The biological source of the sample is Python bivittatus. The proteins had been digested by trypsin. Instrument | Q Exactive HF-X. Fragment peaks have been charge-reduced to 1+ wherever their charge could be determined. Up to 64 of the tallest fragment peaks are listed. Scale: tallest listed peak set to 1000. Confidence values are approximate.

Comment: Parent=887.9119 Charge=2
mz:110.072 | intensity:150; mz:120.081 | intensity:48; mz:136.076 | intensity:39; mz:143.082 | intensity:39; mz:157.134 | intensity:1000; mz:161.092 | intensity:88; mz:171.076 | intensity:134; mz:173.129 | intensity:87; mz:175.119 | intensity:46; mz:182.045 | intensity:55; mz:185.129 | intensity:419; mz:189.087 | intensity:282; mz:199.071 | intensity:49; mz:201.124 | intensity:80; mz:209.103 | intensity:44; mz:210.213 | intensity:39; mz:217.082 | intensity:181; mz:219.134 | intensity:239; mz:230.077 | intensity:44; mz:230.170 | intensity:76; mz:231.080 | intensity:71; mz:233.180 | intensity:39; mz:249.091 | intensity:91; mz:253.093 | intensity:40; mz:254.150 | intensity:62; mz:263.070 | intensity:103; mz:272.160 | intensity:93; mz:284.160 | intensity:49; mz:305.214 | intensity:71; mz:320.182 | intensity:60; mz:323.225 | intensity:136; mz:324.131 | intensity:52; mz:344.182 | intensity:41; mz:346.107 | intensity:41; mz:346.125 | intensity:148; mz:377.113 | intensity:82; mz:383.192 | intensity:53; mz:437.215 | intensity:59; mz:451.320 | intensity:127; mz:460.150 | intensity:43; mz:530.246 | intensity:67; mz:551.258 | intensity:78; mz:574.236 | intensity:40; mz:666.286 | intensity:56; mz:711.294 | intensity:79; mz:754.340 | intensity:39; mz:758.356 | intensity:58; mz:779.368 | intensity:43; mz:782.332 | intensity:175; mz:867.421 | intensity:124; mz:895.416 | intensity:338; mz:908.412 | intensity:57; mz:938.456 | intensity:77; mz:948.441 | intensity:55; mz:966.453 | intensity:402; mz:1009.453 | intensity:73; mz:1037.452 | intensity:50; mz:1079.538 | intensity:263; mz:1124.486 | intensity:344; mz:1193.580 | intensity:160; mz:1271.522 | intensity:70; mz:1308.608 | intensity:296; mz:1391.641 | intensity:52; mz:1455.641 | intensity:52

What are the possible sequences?
AISEELDHALNDM[Oxidation]TSL
Estimated confidence: 0.99

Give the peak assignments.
{"219.134": "y2", "320.182": "y3", "185.129": "b2", "272.160": "b3", "530.246": "b5", "758.356": "b7", "895.416": "b8", "966.453": "b9", "1079.538": "b10", "1193.580": "b11", "1308.608": "b12", "1455.641": "b13", "201.124": "y2-H2O", "254.150": "b3-H2O", "383.192": "b4-H2O", "948.441": "b9-H2O", "1391.641": "b13-CH4SO", "157.134": "a2", "867.421": "a8", "938.456": "a9", "161.092": "int(TS-CO)", "171.076": "int(TS-H2O)", "189.087": "int(TS)", "199.071": "int(SE-H2O)", "209.103": "int(HA)", "217.082": "int(SE)", "230.077": "int(ND)", "231.080": "int(M[Oxidation]T-H2O)", "249.091": "int(M[Oxidation]T)", "253.093": "int(DH)", "263.070": "int(DM[Oxidation])", "324.131": "int(DHA)", "346.125": "int(SEE)", "377.113": "int(NDM[Oxidation])", "437.215": "int(LDHA)", "110.072": "immonium H"}

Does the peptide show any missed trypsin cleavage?
Missed sites: 0.

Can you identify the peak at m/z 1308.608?
The signal at m/z 1308.608 is annotated b12: the first 12 residues (AISEELDHALND), charge 1+.

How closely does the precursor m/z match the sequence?
Calculation gives m/z 887.9118, hence an error of +0.1 ppm.

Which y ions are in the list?
y2 and y3.